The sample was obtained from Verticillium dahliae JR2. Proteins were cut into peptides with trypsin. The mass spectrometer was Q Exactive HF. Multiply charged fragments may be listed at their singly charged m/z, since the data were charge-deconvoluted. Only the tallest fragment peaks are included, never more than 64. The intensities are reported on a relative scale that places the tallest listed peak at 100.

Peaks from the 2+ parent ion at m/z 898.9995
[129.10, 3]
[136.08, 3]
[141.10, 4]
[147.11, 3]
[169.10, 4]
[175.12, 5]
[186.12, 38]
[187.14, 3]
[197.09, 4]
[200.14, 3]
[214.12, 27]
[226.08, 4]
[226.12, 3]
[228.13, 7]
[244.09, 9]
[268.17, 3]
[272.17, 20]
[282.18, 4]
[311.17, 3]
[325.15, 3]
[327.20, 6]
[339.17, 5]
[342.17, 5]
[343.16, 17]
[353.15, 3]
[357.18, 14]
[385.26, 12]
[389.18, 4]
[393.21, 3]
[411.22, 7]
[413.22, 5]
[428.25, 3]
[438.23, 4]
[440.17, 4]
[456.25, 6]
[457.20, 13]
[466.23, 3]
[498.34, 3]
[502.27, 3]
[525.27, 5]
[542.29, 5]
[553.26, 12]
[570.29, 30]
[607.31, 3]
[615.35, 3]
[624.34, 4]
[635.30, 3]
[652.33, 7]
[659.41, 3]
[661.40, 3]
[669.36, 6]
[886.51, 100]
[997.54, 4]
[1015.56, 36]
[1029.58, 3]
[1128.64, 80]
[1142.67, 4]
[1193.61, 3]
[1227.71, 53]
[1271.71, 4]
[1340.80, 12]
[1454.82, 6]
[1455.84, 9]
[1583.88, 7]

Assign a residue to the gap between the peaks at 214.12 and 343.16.
Peak-to-peak difference 129.04; matches glutamate (E), residue mass 129.04.

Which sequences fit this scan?
NVENLVLEPQYILPR (0.99)

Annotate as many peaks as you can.
immonium Y	136.08
y1	175.12
a2	186.12
b2-NH3	197.09
internal-NL-CO	200.14
b2	214.12
internal-EN-H2O	226.08
internal-PQ	226.12
internal-NL	228.13
internal-EN	244.09
y2	272.17
b3-H2O	325.15
internal-NLV	327.20
internal-ENL-H2O	339.17
b3	343.16
internal-ENL	357.18
y3	385.26
internal-PQY	389.18
b4-NH3	440.17
internal-VENL	456.25
b4	457.20
y4	498.34
internal-PQYI	502.27
a5	542.29
b5-NH3	553.26
b5	570.29
internal-PQYIL	615.35
b6-NH3	652.33
y5	661.40
b6	669.36
y7	886.51
y8-H2O	997.54
y8	1015.56
y9	1128.64
y10	1227.71
y11	1340.80
y12	1454.82
y12 isotope	1455.84
y13	1583.88

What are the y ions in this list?
y1, y2, y3, y4, y5, y7, y8, y9, y10, y11, y12 and y13.

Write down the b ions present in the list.
b2, b3, b4, b5 and b6.

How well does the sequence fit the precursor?
Theory gives m/z 898.9989; the error is then +0.7 ppm.